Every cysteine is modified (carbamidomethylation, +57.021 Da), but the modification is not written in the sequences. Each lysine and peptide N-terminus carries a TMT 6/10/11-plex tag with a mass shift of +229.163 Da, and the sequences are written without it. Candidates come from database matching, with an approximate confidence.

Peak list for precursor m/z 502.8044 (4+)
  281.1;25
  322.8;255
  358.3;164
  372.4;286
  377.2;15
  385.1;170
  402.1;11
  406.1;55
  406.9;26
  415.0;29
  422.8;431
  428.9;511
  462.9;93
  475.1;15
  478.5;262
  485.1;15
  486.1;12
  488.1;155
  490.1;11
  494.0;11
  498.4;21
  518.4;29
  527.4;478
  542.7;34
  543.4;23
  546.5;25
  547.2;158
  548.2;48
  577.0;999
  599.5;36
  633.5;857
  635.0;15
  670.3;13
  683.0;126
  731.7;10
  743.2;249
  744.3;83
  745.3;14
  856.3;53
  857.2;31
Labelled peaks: 406.1 is y7^2 | 462.9 is y8^2 +I | 527.4 is y9^2 +E | 385.1 is y10^3 +V | 633.5 is y11^2 +I | 422.8 is y11^3 | 683.0 is y12^2 +V | 488.1 is y13^3 +P | 547.2 is b3 +FLG | 322.8 is b4^2 +P | 743.2 is b5 +V | 372.4 is b5^2 | 856.3 is b6 +I | 542.7 is b8^2 +VE | 599.5 is b9^2 +I | 577.0 is y5 or y10^2 | 498.4 is p-H2O^4 | 548.2 is b3 iso1 | 744.3 is b5 iso1 | 857.2 is b6 iso1
Assignment: FLGPVIVEIPHFAALR
Confidence: confident
Modifications: only the fixed ones; Chemical formula: C95[13C]4H155N22[15N]O21; Monoisotopic mass: 2007.1872 Da; Backbone bonds with an ion: 7 of 15; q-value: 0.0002; From protein: Ankyrin-2 (Ank2, Q8C8R3); Species: Mus musculus; Measured neutral mass: 2007.188 Da

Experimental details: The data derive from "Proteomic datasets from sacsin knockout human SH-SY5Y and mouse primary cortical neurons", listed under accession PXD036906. The material is from Mus musculus. Digestion was done with trypsin. Fragment ions were generated by CID. Fragment masses are of low resolution, good to about 0.5 m/z.